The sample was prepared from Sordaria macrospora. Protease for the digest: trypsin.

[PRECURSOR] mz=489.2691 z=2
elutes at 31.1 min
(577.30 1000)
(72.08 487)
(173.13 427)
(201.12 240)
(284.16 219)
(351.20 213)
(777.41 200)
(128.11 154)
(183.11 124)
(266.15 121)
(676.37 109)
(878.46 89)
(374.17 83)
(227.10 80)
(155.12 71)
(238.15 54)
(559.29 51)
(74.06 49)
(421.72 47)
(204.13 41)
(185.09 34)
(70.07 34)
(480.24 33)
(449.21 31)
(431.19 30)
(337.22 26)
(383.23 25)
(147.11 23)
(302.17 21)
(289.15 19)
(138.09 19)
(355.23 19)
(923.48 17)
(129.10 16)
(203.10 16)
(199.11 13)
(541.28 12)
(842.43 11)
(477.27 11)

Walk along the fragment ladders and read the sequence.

The neutral mass calculated from the precursor m/z 489.2691 and charge 2+ is 976.524 Da.

y ladder from the C-terminus, baseline water + proton = 19.018:
y1 147.11: +128.09 = K
y2 204.13: +57.02 = G
y3 351.20: +147.07 = F
y4 480.24: +129.04 = E
y5 577.30: +97.06 = P
y6 676.37: +99.07 = V
y7 777.41: +101.04 = T
y8 878.46: +101.05 = T
Interval from the last y ion to the full peptide (MH+): 99.07 = V

b ladder (N-terminus first), start = proton (1.007):
b2 201.12: +200.11 = tentatively L/I + S, or T + V, order unknown
b3 302.17: +101.05 = T

Matched to VTTVPEFGK, 976.523 Da calc.

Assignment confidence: confident
Peak assignments: 577.30 (y5), 72.08 (imm V), 173.13 (a2), 201.12 (b2), 284.16 (b3-H2O), 351.20 (y3), 777.41 (y7), 183.11 (b2-H2O), 676.37 (y6), 878.46 (y8), 374.17 (internal-PEF), 227.10 (internal-PE), 559.29 (y5-H2O), 74.06 (imm T), 204.13 (y2), 185.09 (internal-TT-H2O), 70.07 (imm P), 480.24 (y4), 431.19 (internal-PEFG), 383.23 (b4-H2O), 147.11 (y1), 302.17 (b3), 289.15 (y5(2+)), 129.10 (y1-H2O), 203.10 (internal-TT), 199.11 (internal-PE-CO)